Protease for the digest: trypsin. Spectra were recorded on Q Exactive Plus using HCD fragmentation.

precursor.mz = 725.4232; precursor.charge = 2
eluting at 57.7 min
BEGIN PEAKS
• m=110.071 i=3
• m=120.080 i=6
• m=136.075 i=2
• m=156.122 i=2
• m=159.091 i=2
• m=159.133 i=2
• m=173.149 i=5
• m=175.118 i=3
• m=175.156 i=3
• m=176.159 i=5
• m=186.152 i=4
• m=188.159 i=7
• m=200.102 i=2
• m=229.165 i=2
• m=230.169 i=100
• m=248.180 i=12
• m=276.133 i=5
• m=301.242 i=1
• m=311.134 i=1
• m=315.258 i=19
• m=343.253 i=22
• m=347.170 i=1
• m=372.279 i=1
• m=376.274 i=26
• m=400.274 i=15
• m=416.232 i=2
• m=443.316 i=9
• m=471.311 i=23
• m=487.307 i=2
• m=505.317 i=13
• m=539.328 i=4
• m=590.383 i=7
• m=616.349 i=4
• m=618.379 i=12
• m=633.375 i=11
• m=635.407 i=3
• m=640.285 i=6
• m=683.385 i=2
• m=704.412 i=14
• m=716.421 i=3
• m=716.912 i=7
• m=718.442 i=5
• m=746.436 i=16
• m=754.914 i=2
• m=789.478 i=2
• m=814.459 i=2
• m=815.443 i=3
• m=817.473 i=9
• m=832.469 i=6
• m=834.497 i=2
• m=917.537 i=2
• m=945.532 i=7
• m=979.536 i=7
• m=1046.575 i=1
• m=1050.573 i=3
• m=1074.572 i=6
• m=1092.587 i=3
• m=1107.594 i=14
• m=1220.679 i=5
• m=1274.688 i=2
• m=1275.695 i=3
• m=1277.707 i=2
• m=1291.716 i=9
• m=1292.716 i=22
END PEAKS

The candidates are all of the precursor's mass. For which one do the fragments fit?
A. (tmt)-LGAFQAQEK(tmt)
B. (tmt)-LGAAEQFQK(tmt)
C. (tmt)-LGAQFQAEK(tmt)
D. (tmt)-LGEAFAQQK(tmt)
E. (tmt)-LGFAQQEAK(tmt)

The answer is A. Matched b and y ions stand at 16 for A, 8 for B, 12 for C, 6 for D and 10 for E.

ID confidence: 0.99
Peak identities:
376.274  y1
505.317  y2
633.375  y3
704.412  y4
832.469  y5
979.536  y6
1050.573  y7
1107.594  y8
343.253  b1
400.274  b2
471.311  b3
618.379  b4
746.436  b5
817.473  b6
945.532  b7
1074.572  b8
487.307  y2-H2O
616.349  y3-NH3
814.459  y5-H2O
815.443  y5-NH3
315.258  a1
372.279  a2
443.316  a3
590.383  a4
718.442  a5
789.478  a6
917.537  a7
1046.575  a8
716.421  parent-H2O²⁺
716.912  parent-NH3²⁺
200.102  int. QA
276.133  int. FQ
347.170  int. AFQ
120.080  F immonium
230.169  cleaved tag